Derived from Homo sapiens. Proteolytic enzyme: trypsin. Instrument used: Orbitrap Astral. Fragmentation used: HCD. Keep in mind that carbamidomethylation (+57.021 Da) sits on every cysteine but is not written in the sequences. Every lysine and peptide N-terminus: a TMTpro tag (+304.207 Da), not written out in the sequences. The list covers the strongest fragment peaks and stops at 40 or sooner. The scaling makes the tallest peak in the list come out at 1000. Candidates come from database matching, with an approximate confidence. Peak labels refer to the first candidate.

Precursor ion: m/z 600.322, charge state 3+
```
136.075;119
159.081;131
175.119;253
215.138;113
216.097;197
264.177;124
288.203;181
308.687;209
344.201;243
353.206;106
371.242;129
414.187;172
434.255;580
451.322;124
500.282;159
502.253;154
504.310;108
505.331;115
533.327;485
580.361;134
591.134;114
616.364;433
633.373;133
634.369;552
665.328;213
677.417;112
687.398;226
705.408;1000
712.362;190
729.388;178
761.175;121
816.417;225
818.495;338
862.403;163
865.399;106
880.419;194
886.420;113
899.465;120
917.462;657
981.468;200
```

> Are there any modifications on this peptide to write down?
Yes, the peptide bears oxidation on M11.

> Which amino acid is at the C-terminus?
R = arginine.

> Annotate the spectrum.
705.408 is b4, 434.255 is b1, 634.369 is b3, 533.327 is b2, 616.364 is b3-H2O, 818.495 is b5, 175.119 is y1, 687.398 is b4-H2O, 816.417 is y7-CH4SO, 665.328 is y5, 981.468 is y8, 216.097 is internal-SQ, 880.419 is y7, 288.203 is y2, 729.388 is y6-CH4SO, 862.403 is y7-H2O, 500.282 is y4-CH4SO, 371.242 is y3-CH4SO, 505.331 is a2, 215.138 is internal-LT, 677.417 is a4

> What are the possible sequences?
EVTALTSQTEM(ox)LR
Confidence: 99%

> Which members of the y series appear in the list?
y1, y2, y5, y7 and y8.

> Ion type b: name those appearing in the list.
b1, b2, b3, b4 and b5.

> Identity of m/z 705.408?
It is b4 at m/z 705.408: the first 4 residues (EVTA), charge 1+.

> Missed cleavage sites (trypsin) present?
No missed cleavages.